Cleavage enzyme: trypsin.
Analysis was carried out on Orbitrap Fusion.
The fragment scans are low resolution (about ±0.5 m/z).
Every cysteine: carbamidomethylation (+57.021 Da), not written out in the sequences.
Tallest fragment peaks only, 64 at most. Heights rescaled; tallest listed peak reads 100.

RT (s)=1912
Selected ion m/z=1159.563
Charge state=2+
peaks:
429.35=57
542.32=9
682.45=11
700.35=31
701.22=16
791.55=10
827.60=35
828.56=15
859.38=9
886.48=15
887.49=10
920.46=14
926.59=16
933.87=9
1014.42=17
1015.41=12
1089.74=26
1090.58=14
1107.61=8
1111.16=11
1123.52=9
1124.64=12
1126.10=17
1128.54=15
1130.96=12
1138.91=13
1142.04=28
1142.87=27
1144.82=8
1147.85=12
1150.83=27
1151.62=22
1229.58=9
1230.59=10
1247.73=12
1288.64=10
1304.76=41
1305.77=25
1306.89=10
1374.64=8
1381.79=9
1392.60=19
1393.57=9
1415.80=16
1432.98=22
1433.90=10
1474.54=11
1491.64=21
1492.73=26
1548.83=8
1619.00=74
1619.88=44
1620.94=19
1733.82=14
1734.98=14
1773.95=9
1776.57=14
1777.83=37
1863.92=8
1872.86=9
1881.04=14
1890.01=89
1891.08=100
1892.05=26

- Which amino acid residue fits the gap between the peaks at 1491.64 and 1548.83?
  Between the peaks lies a gap of 57.19, matching glycine (G), for which the residue mass is 57.02.

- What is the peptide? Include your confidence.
  HSNVFDWQGSAYVGEVIPNAK - 99%

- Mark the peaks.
  429.35 -> y4, 542.32 -> y5, 682.45 -> b6-H2O, 700.35 -> b6, 701.22 -> b6 M+1, 827.60 -> y8, 828.56 -> y8 M+1, 886.48 -> b7, 887.49 -> b7 M+1, 926.59 -> y9, 1014.42 -> b8, 1015.41 -> b8 M+1, 1089.74 -> y10, 1090.58 -> y10 M+1, 1150.83 -> prec-H2O²⁺, 1229.58 -> b11, 1247.73 -> y12, 1304.76 -> y13, 1305.77 -> y13 M+1, 1374.64 -> b12-H2O, 1392.60 -> b12, 1393.57 -> b12 M+1, 1415.80 -> y14-NH3, 1432.98 -> y14, 1433.90 -> y14 M+1, 1491.64 -> b13, 1548.83 -> b14, 1619.00 -> y15, 1619.88 -> y15 M+1, 1733.82 -> y16, 1734.98 -> y16 M+1, 1863.92 -> y17-NH3, 1872.86 -> b17-NH3, 1881.04 -> y17, 1890.01 -> b17, 1891.08 -> b17 M+1

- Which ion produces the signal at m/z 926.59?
  At m/z 926.59 the ion is y9, which denotes the last 9 residues (VGEVIPNAK), charge 1+.

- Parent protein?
  Alpha/beta hydrolase (B2M23_19705, A0AAC9QY62), residues 220 to 240.